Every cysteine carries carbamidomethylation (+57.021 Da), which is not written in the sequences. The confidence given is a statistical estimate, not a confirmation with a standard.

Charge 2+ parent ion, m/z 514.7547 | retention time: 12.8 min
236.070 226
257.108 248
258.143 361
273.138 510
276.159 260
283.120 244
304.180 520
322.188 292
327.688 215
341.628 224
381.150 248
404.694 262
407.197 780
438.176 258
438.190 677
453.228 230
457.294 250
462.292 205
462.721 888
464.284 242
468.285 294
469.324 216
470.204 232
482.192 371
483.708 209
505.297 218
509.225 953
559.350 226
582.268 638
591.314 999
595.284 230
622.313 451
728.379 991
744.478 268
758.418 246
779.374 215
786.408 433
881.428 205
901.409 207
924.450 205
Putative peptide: NWHALMEK
ID confidence: high
Modified residues: none
Elemental formula: C46H69N13O12S
Calculated mass: 1027.4909 Da
Bond coverage: 5 of 7
What each peak is: 258.143 y2-H2O | 273.138 a2 | 276.159 y2 | 283.120 b2-H2O | 322.188 internal HAL | 407.197 y3 | 438.190 b3 | 453.228 internal HALM | 509.225 b4 | 591.314 y5 | 622.313 b5 | 728.379 y6

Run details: Peptides were produced with trypsin as the protease. These spectra were measured on timsTOF Pro.